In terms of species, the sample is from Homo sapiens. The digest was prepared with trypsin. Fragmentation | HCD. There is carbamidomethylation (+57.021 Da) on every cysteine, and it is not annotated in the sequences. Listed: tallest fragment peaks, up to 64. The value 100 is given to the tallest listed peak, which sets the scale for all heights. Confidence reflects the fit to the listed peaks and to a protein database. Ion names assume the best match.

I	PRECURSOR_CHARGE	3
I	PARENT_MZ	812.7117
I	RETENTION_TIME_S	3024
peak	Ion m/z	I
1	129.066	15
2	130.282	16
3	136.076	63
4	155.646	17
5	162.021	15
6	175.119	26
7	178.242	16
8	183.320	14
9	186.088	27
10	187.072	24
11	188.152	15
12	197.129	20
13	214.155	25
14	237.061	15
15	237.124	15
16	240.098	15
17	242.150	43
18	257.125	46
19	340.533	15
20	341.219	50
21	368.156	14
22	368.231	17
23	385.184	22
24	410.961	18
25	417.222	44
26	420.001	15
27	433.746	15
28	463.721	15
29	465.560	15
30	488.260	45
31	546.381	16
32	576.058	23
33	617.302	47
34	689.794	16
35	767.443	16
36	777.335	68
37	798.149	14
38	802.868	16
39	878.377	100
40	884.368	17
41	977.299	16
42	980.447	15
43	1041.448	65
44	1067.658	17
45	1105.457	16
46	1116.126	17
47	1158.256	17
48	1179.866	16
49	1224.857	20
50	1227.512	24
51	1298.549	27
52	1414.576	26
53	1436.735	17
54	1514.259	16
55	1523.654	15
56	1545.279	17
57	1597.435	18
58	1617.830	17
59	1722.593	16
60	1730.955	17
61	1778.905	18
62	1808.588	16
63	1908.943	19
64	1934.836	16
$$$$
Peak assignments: 175.12: y1 +R | 417.22: y4 +GGQ | 488.26: y5 +A | 617.30: y6 +E | 777.34: y7 +C | 878.38: y8 +T | 1041.45: y9 +Y | 1227.51: y11 +GE | 1298.55: y12 +A | 242.15: b2 +QL | 341.22: b3 +V | 767.44: b7 | 214.16: a2 | 129.07: int(AG) | 186.09: int(GQ) | 187.07: int(AD) | 257.13: int(QQ) | 385.18: int(QQAG) | 136.08: immonium Y
Assignment: QLVVQQAGQADAGEYTCEAGGQR
Est. probability: 98%
Other candidates: none found
Modifications: only the fixed ones; Elemental formula: C99H158N32O38S; Calculated mass: 2435.1136 Da; Precursor error: -0.1 ppm; Matched intensity: 51%; Protein match: Obscurin (OBSCN, Q5VST9); Position in protein: 1314-1336